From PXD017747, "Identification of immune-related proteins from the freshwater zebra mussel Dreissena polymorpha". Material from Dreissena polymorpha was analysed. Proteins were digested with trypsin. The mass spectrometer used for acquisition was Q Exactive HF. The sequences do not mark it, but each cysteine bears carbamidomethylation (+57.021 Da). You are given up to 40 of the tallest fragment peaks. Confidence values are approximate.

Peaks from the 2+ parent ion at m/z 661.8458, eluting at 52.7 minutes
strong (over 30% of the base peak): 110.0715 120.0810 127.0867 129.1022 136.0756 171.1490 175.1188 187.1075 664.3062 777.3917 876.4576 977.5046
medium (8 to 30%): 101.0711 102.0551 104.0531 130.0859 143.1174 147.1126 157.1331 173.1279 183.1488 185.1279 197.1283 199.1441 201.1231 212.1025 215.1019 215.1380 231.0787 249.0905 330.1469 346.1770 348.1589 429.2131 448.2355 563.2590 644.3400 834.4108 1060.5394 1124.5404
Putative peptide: VVM(ox)TVLTDCIR - 99%
Elemental formula: C55H99N15O18S2; Calculated mass: 1321.6734 Da; Matched intensity: 55%; Bond coverage: 8 of 10; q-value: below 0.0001; Protein: Uncharacterized protein (DPMN_014660, A0A9D4NA31); Position in protein: 354-364
Annotation: 777.3917 y6, 175.1188 y1, 977.5046 y8, 664.3062 y5, 171.1490 a2, 876.4576 y7, 448.2355 y3, 1060.5394 y9-CH4SO, 199.1441 b2, 249.0905 internal M(ox)T, 429.2131 b4-H2O, 231.0787 internal M(ox)T-H2O, 330.1469 internal VM(ox)T-H2O, 201.1231 internal TV, 346.1770 b3, 563.2590 y4, 197.1283 internal LT-H2O, 1124.5404 y9, 104.0531 M immonium, 215.1380 internal LT, 348.1589 internal VM(ox)T, 173.1279 internal TV-CO